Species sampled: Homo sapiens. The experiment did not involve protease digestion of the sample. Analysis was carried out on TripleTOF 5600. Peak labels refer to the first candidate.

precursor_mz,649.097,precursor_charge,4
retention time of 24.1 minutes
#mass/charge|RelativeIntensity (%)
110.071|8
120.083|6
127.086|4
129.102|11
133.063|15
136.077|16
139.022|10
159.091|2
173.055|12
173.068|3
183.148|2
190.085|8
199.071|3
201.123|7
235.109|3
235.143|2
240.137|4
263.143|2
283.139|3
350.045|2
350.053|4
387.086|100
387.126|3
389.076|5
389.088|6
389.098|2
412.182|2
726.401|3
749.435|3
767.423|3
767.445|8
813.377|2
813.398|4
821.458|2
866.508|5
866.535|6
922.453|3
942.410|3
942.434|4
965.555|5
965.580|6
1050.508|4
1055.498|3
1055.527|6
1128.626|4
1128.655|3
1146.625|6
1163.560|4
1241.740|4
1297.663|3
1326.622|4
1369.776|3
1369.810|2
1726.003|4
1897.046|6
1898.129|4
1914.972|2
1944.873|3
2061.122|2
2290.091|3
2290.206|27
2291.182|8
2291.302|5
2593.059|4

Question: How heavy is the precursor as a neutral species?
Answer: Neutral mass = 4 × (m/z − 1.00728) = 2592.359 Da.

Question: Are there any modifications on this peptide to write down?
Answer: No modifications to list.

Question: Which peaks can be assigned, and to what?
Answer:
y1 +N 133.063
y2 +G 190.085
b3 +GPQ 283.139
b4 +E 412.182
b7 +KKV 767.445
b8 +V 866.508
b9 +V 965.580
b10 +Y 1128.655
b11 +L 1241.740
b12 +Q 1369.776
b13^2 +K 749.435
b15 +LD 1726.003
b18 +TAY 2061.122
b20 +DD 2291.182
y2-NH3 173.055
a2 127.086
immonium Y 136.077

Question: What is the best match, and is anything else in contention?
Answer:
- GPQEKKVVVYLQKLDTAYDDLGN	99%

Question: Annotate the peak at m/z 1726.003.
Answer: m/z 1726.003 is labelled b15, which refers to the first 15 residues (GPQEKKVVVYLQKLD), charge 1+.

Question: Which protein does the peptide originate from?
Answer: Dipeptidyl peptidase 1 (CTSC, P53634), residues 58 to 80.